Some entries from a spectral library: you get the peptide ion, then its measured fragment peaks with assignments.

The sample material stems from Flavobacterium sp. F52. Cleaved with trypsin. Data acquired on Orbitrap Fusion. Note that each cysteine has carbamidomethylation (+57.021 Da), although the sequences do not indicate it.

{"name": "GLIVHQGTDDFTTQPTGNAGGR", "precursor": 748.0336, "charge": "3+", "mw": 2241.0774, "ions": [[1513.73, 2, "b14+"], [1385.67, 1, "b13+"], [1284.62, 4, "b12+"], [1183.57, 5, "b11+"], [1059.52, 2, "y11+"], [1036.50, 6, "b10+"], [958.47, 7, "y10+"], [941.44, 2, "y10-NH3+"], [921.48, 2, "b9+"], [857.42, 12, "y9+"], [840.39, 3, "y9-NH3+"], [839.41, 1, "y9-H2O+"], [806.45, 1, "b8+"], [757.37, 10, "b14++"], [742.03, 4, "p-H2O+++"], [739.36, 4], [736.02, 5], [730.68, 3], [729.36, 100, "y8+"], [727.36, 2], [711.35, 3, "y8-H2O+"], [701.85, 4], [700.82, 1], [693.34, 4, "b13++"], [692.84, 3], [684.33, 14, "b13-H2O++"], [683.84, 1], [679.84, 1], [675.33, 9], [671.83, 1], [670.83, 1], [662.32, 2], [661.82, 1], [648.38, 2, "b6+"], [642.81, 12, "b12++"], [633.81, 7, "b12-H2O++"], [632.31, 6, "y7+"], [628.81, 2], [620.30, 2], [592.29, 4, "b11++"], [586.27, 1], [578.29, 4], [531.26, 5, "y6+"], [530.26, 2, "y11++"], [521.75, 1, "y11-NH3++"], [520.32, 1, "b5+"], [518.75, 2, "b10++"], [479.74, 3, "y10++"], [474.24, 1, "y5+"], [471.22, 2, "y10-NH3++"], [429.21, 3, "y9++"], [420.70, 2, "y9-NH3++"], [420.21, 3, "y9-H2O++"], [365.19, 15, "y8++"], [360.20, 1, "y4+"], [331.16, 2, "TTQ internal"], [313.15, 1, "TTQ-H2O internal"], [289.16, 2, "y3+"], [230.12, 1]]}
Probability: 99%

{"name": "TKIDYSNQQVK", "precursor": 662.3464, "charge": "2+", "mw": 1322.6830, "ions": [[1094.55, 58, "y9+"], [1068.52, 44], [1023.46, 34], [1015.39, 12], [981.46, 100, "y8+"], [909.41, 31], [892.41, 22], [867.48, 13], [866.43, 23, "y7+"], [780.37, 27], [719.25, 12], [709.35, 11], [704.37, 24], [703.38, 27, "y6+"], [691.44, 11], [653.84, 29, "p-NH3++"], [653.78, 38], [645.82, 12], [645.29, 37], [640.85, 15], [640.78, 56], [635.82, 13], [634.72, 17], [631.77, 43], [631.32, 12], [627.35, 14], [626.78, 15], [625.19, 11], [619.26, 13], [618.31, 14], [612.32, 21], [611.83, 28, "y10++"], [611.75, 15], [610.26, 26], [570.25, 14], [554.27, 13], [544.22, 13], [535.28, 11], [534.76, 15], [526.22, 16], [524.25, 13], [512.23, 11], [492.25, 11], [484.29, 12, "y4-H2O+"], [475.73, 11, "b8++"], [475.17, 11], [465.71, 13], [460.18, 13], [458.26, 23, "b4+"], [430.23, 17], [427.25, 15], [415.23, 12], [403.23, 14], [381.12, 15], [361.16, 15], [344.13, 12], [343.24, 23, "b3+"], [332.19, 24], [325.22, 13, "b3-H2O+"], [296.20, 13], [271.19, 13], [246.19, 16, "y2+"], [230.16, 22], [222.09, 17]]}
Probability: 99%

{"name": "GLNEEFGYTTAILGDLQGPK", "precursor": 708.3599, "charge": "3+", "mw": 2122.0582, "ions": [[1184.53, 4], [1165.52, 4, "b11-H2O+"], [1112.62, 3, "y11+"], [1011.58, 7, "y10+"], [1011.43, 2, "b9+"], [993.43, 2, "b9-H2O+"], [940.54, 19, "y9+"], [910.39, 2, "b8+"], [857.93, 2], [837.42, 2], [835.93, 2], [827.46, 60, "y8+"], [825.34, 2], [778.90, 2], [747.32, 3, "b7+"], [736.38, 2], [719.34, 2, "a7+"], [714.37, 100, "y7+"], [700.85, 2], [700.37, 2], [699.39, 2], [698.89, 2], [697.35, 2, "y7-NH3+"], [694.40, 2], [690.31, 3, "b6+"], [664.86, 2], [657.35, 12, "y6+"], [643.85, 4], [624.30, 8], [615.30, 2], [614.29, 2], [606.29, 2], [593.27, 2], [589.32, 2], [589.30, 3], [589.29, 2], [583.26, 7], [575.24, 2], [548.25, 4], [543.24, 5, "b5+"], [542.32, 5, "y5+"], [539.73, 3], [539.24, 8], [538.74, 5], [536.27, 2], [530.23, 5], [515.24, 2, "a5+"], [488.72, 2], [486.24, 2], [469.20, 2], [462.70, 2], [442.21, 2], [441.19, 2], [429.24, 2, "y4+"], [421.25, 3], [414.74, 4], [414.23, 3, "y8++"], [414.19, 3, "b4+"], [387.17, 2], [373.13, 3, "NEE internal"], [301.19, 4, "y3+"], [286.15, 2], [285.15, 2, "b3+"], [244.09, 2]]}
Probability: 99%